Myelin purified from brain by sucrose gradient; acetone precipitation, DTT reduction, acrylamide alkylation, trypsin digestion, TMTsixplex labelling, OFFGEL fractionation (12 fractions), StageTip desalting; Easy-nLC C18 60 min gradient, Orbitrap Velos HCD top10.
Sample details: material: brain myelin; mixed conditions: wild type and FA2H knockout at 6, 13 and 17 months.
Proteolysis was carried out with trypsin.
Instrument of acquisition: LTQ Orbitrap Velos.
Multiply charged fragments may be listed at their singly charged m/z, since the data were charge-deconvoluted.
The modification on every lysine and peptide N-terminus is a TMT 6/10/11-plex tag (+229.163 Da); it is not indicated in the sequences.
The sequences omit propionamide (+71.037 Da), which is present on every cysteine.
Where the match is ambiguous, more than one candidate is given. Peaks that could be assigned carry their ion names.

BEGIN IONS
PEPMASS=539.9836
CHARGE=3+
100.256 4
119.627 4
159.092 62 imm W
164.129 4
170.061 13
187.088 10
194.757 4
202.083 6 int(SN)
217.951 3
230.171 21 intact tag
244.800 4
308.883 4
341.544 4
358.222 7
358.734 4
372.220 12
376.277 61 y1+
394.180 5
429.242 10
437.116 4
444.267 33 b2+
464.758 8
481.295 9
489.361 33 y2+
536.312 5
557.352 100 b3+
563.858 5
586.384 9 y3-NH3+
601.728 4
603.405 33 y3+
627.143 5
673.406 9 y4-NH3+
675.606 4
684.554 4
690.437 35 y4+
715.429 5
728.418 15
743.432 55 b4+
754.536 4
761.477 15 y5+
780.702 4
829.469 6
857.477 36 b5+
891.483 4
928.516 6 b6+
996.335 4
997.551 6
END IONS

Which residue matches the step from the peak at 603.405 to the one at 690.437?
They sit 87.032 apart, and that matches serine (S) (residue mass 87.032).

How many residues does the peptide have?
Its length is 10 residues.

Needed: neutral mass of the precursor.
It comes to 1616.929 Da, via (m/z − 1.00728) × 3.

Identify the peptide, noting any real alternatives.
VDLWNASNLK
Assignment confidence: near certain, 99%

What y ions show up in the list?
y1, y2, y3, y4 and y5.

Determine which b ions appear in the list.
b2, b3, b4, b5 and b6.

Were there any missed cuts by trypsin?
The peptide contains none.

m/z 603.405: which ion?
The peak at m/z 603.405 comes from y3+, that is, the last 3 residues (NLK), charge 1+.